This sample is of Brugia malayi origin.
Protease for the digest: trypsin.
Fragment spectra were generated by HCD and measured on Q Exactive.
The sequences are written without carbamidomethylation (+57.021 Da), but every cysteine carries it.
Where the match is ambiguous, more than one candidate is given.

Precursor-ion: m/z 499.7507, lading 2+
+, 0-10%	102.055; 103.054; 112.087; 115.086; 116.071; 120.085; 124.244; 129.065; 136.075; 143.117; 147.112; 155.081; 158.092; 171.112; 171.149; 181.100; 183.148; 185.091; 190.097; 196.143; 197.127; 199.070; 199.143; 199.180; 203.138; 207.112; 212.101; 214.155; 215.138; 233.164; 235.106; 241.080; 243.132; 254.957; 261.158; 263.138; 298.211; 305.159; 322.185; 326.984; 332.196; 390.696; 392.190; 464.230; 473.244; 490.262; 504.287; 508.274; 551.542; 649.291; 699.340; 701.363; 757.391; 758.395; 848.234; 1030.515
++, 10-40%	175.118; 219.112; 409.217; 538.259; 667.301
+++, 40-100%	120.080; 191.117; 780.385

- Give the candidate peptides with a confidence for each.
  1. AFLEESFR [99%]

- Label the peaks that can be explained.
  102.055 imm E | 112.087 imm R-NH3 | 120.080 imm F | 158.092 y1-NH3 | 175.118 y1 | 191.117 a2 | 207.112 int(SF-CO) | 215.138 int(LE-CO) | 219.112 b2 | 233.164 int(FL-CO) | 235.106 int(SF) | 243.132 int(LE) | 261.158 int(FL) | 305.159 y2-NH3 | 322.185 y2 | 332.196 b3 | 390.696 y6++ | 392.190 y3-NH3 | 409.217 y3 | 464.230 y7++ | 538.259 y4 | 649.291 y5-H2O | 667.301 y5 | 780.385 y6

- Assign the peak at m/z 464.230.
  The signal at m/z 464.230 is annotated y7++: the last 7 residues (FLEESFR), charge 2+.

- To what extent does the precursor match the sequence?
  A theoretical m/z of 499.7507 puts the error at 0.0 ppm.

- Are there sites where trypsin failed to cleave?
  None.